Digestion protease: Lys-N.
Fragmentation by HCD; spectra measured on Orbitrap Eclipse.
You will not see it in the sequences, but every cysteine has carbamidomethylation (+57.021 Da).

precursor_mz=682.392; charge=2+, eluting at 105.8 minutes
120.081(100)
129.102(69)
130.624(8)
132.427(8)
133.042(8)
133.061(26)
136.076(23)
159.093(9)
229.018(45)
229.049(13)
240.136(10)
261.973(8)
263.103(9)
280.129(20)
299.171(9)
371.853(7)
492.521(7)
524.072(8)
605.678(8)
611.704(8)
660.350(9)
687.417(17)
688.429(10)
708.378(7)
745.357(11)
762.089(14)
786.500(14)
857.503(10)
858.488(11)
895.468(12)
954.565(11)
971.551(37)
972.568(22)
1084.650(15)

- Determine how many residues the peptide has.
  Peptide length = 12 residues.

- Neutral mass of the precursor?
  The calculation (m/z − 1.00728) × 2 returns 1362.769 Da.

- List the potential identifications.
  KLNLAFVANLFN (0.99)

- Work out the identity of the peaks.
  133.061 [y1]; 280.129 [y2]; 895.468 [y8]; 687.417 [b6]; 1084.650 [b10]; 263.103 [y2-17]; 299.171 [int. NLA]; 120.081 [immonium F]

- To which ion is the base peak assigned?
  Ion immonium F is the peak at m/z 120.081: the immonium ion of phenylalanine.

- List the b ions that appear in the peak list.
  b6 and b10.

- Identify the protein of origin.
  Plastin-1 (PLS1, Q14651), residues 362 to 373; number of other genes with the same peptide: 1.

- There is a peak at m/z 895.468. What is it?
  The identity of the m/z 895.468 peak is y8: the last 8 residues (AFVANLFN), charge 1+.